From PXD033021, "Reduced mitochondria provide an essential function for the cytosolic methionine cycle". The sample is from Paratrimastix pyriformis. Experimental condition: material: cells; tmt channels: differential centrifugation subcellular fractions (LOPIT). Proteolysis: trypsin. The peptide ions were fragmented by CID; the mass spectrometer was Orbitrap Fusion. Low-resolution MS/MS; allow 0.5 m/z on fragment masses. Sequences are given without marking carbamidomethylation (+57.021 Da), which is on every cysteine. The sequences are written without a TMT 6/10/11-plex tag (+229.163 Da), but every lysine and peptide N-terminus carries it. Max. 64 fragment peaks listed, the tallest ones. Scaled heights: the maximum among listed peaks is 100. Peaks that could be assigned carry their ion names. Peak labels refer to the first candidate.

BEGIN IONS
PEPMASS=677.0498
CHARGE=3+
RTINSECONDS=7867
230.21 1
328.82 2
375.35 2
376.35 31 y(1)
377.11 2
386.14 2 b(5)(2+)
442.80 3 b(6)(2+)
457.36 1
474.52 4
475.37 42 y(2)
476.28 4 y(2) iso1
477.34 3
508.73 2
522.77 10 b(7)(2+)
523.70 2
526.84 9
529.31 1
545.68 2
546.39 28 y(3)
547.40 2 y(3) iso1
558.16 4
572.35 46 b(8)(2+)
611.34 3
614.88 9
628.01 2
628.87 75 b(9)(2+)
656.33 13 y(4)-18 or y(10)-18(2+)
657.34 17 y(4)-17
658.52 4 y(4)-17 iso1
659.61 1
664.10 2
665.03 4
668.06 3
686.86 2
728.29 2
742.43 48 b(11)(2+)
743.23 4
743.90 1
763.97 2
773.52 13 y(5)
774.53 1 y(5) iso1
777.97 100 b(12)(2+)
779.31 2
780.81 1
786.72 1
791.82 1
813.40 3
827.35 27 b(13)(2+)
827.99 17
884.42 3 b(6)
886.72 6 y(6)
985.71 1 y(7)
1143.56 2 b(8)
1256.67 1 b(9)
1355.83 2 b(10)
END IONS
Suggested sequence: SMHDALCVLVQAVK
Match probability: 99%
Runners-up: none
Formula: C83[13C]8H155N21[15N]2O24S2 | Theoretical neutral mass: 2028.1266 Da | Error: +0.5 ppm | Residues the ladder does not order: S1-A5